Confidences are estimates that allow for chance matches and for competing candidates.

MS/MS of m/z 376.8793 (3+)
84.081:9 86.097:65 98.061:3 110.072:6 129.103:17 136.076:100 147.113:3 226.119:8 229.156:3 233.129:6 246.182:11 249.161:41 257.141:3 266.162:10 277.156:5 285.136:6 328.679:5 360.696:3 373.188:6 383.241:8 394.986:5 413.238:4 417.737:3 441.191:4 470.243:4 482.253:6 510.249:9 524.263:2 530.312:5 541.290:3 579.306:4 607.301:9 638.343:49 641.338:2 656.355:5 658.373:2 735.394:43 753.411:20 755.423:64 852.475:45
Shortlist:
- IYPPQFHKV (very strong)
Modifications: none
Molecular formula: C56H81N13O12
Calculated mass: 1127.6128 Da
Precursor error: +2.9 ppm
Explained intensity: 85%
Backbone bonds with an ion: 6 of 8
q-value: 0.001
Residues whose order the peaks leave open: I1-Y2, K8-V9
Ions assigned: 246.182 -> y2 | 383.241 -> y3 | 530.312 -> y4 | 658.373 -> y5 | 755.423 -> y6 | 852.475 -> y7 | 277.156 -> b2 | 229.156 -> y2-NH3 | 641.338 -> y5-NH3 | 249.161 -> a2 | 226.119 -> int PQ | 257.141 -> int FH-CO | 266.162 -> int HK | 285.136 -> int FH | 373.188 -> int PQF | 470.243 -> int PPQF | 510.249 -> int PQFH | 541.290 -> int QFHK | 607.301 -> int PPQFH | 638.343 -> int PQFHK | 735.394 -> int PPQFHK | 84.081 -> Imm-K-NH3 | 86.097 -> Imm-L/I | 110.072 -> Imm-H | 136.076 -> Imm-Y

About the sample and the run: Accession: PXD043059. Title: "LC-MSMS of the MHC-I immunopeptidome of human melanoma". Sample organism: Homo sapiens. Sample details: extract: MHC class I immunoprecipitated peptides. The samples were not digested with a protease. The instrument was orbitrap.